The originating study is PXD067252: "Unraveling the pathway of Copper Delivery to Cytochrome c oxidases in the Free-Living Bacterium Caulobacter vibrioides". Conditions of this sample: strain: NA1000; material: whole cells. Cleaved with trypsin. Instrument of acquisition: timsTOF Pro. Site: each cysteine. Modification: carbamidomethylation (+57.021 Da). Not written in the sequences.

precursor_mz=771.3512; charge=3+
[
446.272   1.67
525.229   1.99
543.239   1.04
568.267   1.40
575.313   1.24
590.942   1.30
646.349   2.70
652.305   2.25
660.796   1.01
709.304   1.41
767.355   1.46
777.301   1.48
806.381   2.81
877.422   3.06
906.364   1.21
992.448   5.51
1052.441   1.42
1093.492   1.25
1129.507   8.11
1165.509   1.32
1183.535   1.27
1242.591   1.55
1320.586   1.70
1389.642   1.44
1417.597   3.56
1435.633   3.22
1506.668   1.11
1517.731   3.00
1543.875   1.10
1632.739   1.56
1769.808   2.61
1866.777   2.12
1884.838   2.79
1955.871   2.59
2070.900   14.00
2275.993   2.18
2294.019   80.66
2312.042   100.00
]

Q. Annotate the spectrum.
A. 446.272 is y4, 525.229 is b5-H2O, 543.239 is b5, 575.313 is y5, 646.349 is y6, 660.796 is b11++, 709.304 is b12-H2O++, 777.301 is b7-H2O, 806.381 is y7, 877.422 is y8, 906.364 is b8-NH3, 992.448 is y9, 1052.441 is b9-H2O, 1129.507 is y10, 1165.509 is b10-H2O, 1183.535 is b10, 1242.591 is y11, 1320.586 is b11, 1389.642 is y12, 1417.597 is b12-H2O, 1435.633 is b12, 1506.668 is b13, 1517.731 is y13, 1632.739 is y14, 1769.808 is y15, 1866.777 is b16, 1884.838 is y16, 1955.871 is y17, 2070.900 is y18, 2312.042 is parent

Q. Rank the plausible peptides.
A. QLDADHDQFLHDACAELASR (99%)

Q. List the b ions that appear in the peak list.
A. b5, b10, b11, b12, b13 and b16.

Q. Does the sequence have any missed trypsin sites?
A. The peptide contains none.

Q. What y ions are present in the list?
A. y4, y5, y6, y7, y8, y9, y10, y11, y12, y13, y14, y15, y16, y17 and y18.